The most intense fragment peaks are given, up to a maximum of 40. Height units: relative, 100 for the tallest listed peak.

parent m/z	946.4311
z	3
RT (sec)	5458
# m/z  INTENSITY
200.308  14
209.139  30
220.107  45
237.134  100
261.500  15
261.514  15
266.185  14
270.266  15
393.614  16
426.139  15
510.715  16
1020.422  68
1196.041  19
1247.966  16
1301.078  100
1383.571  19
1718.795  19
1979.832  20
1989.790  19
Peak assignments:
- y8, 1020.422
- y8++, 510.715
- y22++, 1301.078
- b2 +VH, 237.134
- b15, 1718.795
- a2, 209.139
Matches:
- VHPDVSDRYYGC(+57.02)GLVVPEC(+57.02)LEGC(+57.02)R	0.60
- none of these	0.40
Neutral mass: 2836.271 Da

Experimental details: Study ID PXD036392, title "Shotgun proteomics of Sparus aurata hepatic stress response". Taxonomy: Sparus aurata. Sample conditions: material: liver; trial: net handling; time: 45 days. The proteins were cleaved with trypsin. The experiment used Q Exactive as its mass spectrometer.